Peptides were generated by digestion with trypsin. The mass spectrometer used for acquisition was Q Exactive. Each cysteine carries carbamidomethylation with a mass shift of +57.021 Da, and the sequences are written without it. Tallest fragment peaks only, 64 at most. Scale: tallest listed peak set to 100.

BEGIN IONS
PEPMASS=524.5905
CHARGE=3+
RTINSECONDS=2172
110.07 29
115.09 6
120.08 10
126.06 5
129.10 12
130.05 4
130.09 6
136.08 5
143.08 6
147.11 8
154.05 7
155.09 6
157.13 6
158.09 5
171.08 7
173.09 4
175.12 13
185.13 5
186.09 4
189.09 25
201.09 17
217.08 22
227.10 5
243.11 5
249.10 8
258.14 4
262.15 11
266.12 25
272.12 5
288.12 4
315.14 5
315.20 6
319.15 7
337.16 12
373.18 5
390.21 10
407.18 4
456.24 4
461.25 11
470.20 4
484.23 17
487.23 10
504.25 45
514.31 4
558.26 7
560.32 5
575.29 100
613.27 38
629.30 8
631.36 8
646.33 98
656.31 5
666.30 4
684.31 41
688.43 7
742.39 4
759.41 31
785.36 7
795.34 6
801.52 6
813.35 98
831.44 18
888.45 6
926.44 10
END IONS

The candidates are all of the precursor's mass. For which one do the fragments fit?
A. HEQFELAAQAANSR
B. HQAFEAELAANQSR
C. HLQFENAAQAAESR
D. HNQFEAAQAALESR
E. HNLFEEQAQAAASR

B
b and y ion matches: 4 for A, 16 for B, 2 for C, 2 for D and 2 for E.

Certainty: 99%
Peaks accounted for:
immonium H 110.07
internal AA-CO 115.09
immonium F 120.08
internal AA 143.08
internal LA-CO 157.13
y1-NH3 158.09
internal EA-CO 173.09
y1 175.12
internal LA 185.13
internal AN 186.09
internal EA 201.09
internal NQ 243.11
b2-NH3 249.10
y2 262.15
b2 266.12
b3-H2O 319.15
b3 337.16
y3-NH3 373.18
y3 390.21
b7(2+) 407.18
a4 456.24
b4 484.23
y4-NH3 487.23
y4 504.25
y5-NH3 558.26
y5 575.29
b5 613.27
y6-NH3 629.30
y6 646.33
a6 656.31
b6-H2O 666.30
b6 684.31
y7-NH3 742.39
y7 759.41
a7 785.36
b7-H2O 795.34
b7 813.35
y8 888.45
b8 926.44